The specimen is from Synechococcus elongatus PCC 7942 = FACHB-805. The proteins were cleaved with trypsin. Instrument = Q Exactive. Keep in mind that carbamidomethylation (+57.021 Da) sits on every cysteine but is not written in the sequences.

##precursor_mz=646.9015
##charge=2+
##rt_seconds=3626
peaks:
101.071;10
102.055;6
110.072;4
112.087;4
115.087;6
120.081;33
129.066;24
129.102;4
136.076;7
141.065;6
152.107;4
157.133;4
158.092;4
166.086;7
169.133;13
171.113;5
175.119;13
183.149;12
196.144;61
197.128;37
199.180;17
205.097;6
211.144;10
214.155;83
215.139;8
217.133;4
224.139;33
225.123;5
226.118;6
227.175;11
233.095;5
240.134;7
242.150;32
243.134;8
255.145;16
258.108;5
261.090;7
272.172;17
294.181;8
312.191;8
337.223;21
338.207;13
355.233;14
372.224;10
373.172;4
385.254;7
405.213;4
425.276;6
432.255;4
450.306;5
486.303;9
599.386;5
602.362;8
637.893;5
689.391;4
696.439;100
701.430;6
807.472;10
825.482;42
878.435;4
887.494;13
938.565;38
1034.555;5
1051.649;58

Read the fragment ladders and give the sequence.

Precursor m/z 646.9015, charge 2+, neutral mass 1291.788 Da.

y ladder from the C-terminus, baseline water + proton = 19.018:
y1 175.119: +156.101 = R
y2 272.172: +97.053 = P
y3 385.254: +113.082 = L/I
y4 486.303: +101.049 = T
y5 599.386: +113.083 = L/I
y6 696.439: +97.053 = P
y7 825.482: +129.043 = E
y8 938.565: +113.083 = L/I
y9 1051.649: +113.084 = L/I
Between the last y ion and the whole peptide (MH+): 241.15 = a gap that fits L/I + Q (order open)

Beginning at a proton (1.007), read the b ions from the N-terminus:
b2 242.150: +241.143 = a gap that fits L/I + Q (order open)
b3 355.233: +113.083 = L/I

What the steps support is [241.143 Da]LLEPLTLPR; they leave the rest open. Mass does not tell L from I, so L stands for either.

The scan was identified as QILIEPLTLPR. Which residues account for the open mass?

241.143 = QI (calculated 241.143)
The peptide's calculated mass is 1291.786 Da.

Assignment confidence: very high
What each peak is: 101.071 a1, 102.055 immonium E, 112.087 immonium R-NH3, 158.092 y1-NH3, 175.119 y1, 183.149 internal PL-CO, 197.128 internal LT-H2O, 199.180 internal IL-CO, 211.144 internal PL, 214.155 a2, 215.139 internal LT, 224.139 b2-H2O, 225.123 b2-NH3, 227.175 internal IL, 242.150 b2, 243.134 internal IE, 255.145 y2-NH3, 272.172 y2, 294.181 internal PLT-H2O, 312.191 internal PLT, 337.223 b3-H2O, 338.207 b3-NH3, 355.233 b3, 385.254 y3, 425.276 internal PLTL, 450.306 b4-H2O, 486.303 y4, 599.386 y5, 637.893 precursor-H2O(2+), 696.439 y6, 807.472 y7-H2O, 825.482 y7, 938.565 y8, 1051.649 y9